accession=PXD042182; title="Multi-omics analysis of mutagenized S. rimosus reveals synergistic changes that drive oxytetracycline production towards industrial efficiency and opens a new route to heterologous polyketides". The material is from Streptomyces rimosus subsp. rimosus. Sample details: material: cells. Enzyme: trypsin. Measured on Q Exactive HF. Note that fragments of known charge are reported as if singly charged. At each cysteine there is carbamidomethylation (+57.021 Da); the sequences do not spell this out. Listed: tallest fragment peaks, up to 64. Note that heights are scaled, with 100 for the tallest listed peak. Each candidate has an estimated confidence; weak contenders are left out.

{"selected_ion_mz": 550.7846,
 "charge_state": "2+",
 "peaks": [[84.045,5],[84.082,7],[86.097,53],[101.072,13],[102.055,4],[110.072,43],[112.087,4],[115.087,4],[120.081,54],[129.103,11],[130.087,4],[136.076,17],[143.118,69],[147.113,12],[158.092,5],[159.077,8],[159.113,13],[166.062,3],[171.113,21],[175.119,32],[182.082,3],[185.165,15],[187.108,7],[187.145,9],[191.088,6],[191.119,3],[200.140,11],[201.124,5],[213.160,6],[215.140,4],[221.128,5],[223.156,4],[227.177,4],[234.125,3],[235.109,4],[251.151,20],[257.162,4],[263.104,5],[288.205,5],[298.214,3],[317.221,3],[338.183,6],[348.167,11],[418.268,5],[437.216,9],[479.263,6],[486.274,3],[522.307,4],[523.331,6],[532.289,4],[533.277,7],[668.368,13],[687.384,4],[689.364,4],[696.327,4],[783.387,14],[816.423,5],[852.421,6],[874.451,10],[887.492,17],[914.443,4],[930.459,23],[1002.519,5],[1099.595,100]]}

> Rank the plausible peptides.
AVFDSYTAVK
Estimated confidence: 99%

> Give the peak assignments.
84.082 is imm. K-NH3, 120.081 is imm. F, 129.103 is y1-H2O, 130.087 is y1-NH3, 136.076 is imm. Y, 143.118 is a2, 147.113 is y1, 171.113 is b2, 317.221 is y3, 418.268 is y4, 668.368 is y6, 783.387 is y7, 930.459 is y8

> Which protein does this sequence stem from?
Pyruvate, phosphate dikinase (ppdK, A0ABY3Z840), residues 416 to 425.

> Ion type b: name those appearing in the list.
b2.

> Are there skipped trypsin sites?
Missed cleavages: none.